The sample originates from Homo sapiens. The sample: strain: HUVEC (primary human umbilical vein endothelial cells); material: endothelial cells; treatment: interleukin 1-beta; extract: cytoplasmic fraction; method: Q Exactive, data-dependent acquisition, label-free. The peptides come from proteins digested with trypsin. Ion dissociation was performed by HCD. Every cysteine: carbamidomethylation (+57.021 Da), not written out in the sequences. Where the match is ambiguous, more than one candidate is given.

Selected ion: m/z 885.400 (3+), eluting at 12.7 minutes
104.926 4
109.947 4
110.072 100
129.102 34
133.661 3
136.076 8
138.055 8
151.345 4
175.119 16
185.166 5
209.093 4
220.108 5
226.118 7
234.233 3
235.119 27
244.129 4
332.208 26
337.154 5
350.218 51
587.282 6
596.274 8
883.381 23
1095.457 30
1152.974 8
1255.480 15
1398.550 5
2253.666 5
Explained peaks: y1 = 175.119; y4 = 596.274; y7 = 883.381; y9 = 1095.457; y10 = 1255.480; b3 = 350.218; b3-H2O = 332.208; a2 = 185.166; internal-HP = 235.119; internal-DK = 244.129; immonium H = 110.072; immonium Y = 136.076
Possible sequences:
#1 LVHPTDKYSNKDCPDSAEEYER selected as M+1 - 0.75
#2 LVHPTDKYSN[+0.9840]KDCPDSAEEYER - 0.10
The extra dalton could be deamidation or an isotope peak.
Protein's organism: Homo sapiens | Measured neutral mass: 2653.178 Da (M+1 peak)